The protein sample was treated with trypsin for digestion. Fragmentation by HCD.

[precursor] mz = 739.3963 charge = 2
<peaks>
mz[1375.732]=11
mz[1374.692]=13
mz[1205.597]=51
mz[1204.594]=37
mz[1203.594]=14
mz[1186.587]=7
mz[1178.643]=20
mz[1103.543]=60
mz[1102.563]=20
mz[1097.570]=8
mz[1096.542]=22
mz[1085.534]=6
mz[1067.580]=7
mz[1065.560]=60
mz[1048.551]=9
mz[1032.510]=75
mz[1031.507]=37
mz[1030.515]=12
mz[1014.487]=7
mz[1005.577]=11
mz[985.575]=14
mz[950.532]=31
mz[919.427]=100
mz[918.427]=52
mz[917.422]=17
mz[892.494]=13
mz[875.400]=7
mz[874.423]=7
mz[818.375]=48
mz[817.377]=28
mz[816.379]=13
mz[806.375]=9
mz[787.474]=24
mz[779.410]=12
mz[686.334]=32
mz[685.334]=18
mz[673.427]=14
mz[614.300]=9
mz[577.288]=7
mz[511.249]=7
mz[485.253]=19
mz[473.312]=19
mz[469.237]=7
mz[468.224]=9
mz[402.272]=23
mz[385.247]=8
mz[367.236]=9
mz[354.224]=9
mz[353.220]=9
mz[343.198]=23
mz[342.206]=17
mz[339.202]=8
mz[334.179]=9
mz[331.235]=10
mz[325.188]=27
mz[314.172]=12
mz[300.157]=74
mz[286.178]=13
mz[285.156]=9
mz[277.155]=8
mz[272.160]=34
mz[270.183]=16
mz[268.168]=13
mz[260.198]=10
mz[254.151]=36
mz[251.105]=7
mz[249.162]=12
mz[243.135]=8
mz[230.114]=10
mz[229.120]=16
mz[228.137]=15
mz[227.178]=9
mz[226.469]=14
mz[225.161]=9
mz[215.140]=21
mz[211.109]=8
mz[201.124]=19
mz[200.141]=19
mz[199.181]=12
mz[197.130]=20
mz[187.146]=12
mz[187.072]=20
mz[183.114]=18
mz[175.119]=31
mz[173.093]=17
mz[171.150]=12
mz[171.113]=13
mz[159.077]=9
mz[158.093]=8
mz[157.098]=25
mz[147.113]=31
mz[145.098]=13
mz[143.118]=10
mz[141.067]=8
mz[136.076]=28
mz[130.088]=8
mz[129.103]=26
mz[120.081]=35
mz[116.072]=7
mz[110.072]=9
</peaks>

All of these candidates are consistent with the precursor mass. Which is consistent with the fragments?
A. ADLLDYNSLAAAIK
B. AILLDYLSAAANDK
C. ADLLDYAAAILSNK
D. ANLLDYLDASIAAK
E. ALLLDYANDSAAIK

Choice A, ADLLDYNSLAAAIK. Ion types: b and y; matched: 12 for A, 1 for B, 7 for C, 2 for D and 4 for E.

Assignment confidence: 99%
Peak assignments:
y1 +K	147.113
y2 +I	260.198
y3 +A	331.235
y4 +A	402.272
y5 +A	473.312
y7 +SL	673.427
y8 +N	787.474
y9 +Y	950.532
y10 +D	1065.560
y11 +L	1178.643
b2 +AD	187.072
b3 +L	300.157
y1-18	129.103
y1-17	130.088
y4-17	385.247
a2	159.077
a3	272.160
int. DLL	342.206
int. SLAA	343.198
imm(Y)	136.076